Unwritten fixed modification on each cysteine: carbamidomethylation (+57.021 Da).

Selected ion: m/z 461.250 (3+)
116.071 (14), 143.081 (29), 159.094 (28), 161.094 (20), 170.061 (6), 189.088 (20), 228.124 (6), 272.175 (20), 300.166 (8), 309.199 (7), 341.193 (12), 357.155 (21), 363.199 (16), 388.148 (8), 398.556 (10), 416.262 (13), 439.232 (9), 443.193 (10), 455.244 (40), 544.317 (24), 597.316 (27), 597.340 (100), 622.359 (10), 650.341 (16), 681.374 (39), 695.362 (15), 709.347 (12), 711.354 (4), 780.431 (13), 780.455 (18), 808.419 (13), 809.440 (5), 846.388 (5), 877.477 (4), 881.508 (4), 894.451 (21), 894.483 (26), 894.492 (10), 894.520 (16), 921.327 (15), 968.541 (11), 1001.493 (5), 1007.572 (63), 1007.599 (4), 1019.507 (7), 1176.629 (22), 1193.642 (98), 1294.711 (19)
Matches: {"STWLNVHQQLR": "99%"}
Monoisotopic mass: 1380.7262 Da
Bond coverage: 8 of 10
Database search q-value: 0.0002
Source protein: Uncharacterized protein (D915_000174, A0A4E0RKP4)
Protein positions: 434-444
Species: Fasciola hepatica
Measured neutral mass: 1380.728 Da
Peak annotations: 597.340 y9²⁺, 1193.642 y9, 1007.572 y8, 455.244 precursor-H2O³⁺, 681.374 y5, 159.094 Imm-W, 544.317 y4, 1176.629 y9-NH3, 357.155 b3-H2O, 189.088 b2, 161.094 a2, 1294.711 y10, 780.455 y6, 416.262 y3, 341.193 y5²⁺, 398.556 y9³⁺, 894.492 y7, 439.232 y7-NH3²⁺, 877.477 y7-NH3

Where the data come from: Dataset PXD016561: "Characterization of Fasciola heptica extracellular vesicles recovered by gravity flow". The sample was obtained from Fasciola hepatica. Recorded for this sample: material: extracellular vesicles from excretory-secretory products; time: adult stage, 5 h culture; extract: gravity flow dialysis isolation. Protease used: trypsin.